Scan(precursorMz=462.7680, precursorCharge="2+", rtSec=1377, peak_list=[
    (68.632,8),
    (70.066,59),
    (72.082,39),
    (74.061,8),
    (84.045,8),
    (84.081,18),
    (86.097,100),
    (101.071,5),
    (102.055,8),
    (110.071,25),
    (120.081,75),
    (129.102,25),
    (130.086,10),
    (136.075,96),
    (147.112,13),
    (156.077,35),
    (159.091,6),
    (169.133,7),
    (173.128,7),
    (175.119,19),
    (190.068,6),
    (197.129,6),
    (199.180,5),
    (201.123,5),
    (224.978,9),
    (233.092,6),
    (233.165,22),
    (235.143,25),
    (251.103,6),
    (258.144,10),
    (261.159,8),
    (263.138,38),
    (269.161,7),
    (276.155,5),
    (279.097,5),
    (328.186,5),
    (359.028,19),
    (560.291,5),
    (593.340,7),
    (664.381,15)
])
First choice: LFAAYLAR
Probability correct: 35%
Other candidates: something else (prob. 65%)
Fragment matches: 86.10 = Imm-L/I, 120.08 = Imm-F, 136.08 = Imm-Y, 175.12 = y_1+, 233.17 = a_2+, 261.16 = b_2+, 593.34 = y_5+, 664.38 = y_6+

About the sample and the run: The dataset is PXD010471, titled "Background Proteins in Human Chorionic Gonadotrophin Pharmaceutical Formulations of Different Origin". The specimen is from Homo sapiens. Digestion of the proteins employed trypsin. Spectra were recorded on Q Exactive using HCD fragmentation.